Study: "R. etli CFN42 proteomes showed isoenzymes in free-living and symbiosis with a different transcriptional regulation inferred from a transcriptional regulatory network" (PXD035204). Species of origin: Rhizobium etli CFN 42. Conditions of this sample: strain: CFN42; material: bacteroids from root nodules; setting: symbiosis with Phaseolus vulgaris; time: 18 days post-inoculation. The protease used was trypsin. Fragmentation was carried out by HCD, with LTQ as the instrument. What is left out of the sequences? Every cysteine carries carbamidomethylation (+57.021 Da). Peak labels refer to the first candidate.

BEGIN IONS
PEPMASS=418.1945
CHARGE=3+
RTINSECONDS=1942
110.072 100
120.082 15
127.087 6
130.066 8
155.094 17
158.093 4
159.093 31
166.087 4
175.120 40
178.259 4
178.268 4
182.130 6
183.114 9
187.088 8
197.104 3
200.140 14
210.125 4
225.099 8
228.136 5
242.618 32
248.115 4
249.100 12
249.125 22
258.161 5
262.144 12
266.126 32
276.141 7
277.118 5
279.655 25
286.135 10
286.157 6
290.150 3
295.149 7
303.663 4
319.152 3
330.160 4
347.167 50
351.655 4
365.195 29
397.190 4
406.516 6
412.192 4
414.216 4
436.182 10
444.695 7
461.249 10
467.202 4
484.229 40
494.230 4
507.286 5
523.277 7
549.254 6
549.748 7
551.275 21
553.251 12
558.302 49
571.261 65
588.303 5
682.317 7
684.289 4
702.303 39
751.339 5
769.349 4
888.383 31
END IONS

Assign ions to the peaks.
- 175.120: y1 +R
- 290.150: y2 +D
- 347.167: y3 +G
- 484.229: y4 +H
- 242.618: y4++
- 571.261: y5 +S
- 286.135: y5++
- 702.303: y6 +M
- 351.655: y6++
- 888.383: y7 +W
- 444.695: y7++
- 494.230: y8++ +V
- 266.126: b2 +HQ
- 365.195: b3 +V
- 551.275: b4 +W
- 276.141: b4++
- 682.317: b5 +M
- 769.349: b6 +S
- 158.093: y1-NH3
- 467.202: y4-NH3
- 553.251: y5-H2O
- 684.289: y6-H2O
- 436.182: y7-NH3++
- 549.254: y9-H2O++
- 549.748: y9-NH3++
- 248.115: b2-H2O
- 249.100: b2-NH3
- 751.339: b6-H2O
- 523.277: a4
- 412.192: parent-H2O+++
- 197.104: int. SH-CO
- 200.140: int. QV-CO
- 225.099: int. SH
- 228.136: int. QV
- 258.161: int. VW-CO
- 286.157: int. VW
- 414.216: int. QVW
- 110.072: immonium H
- 159.093: immonium W

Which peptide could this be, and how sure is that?
HQVWMSHGDR
Certainty: secure, 99%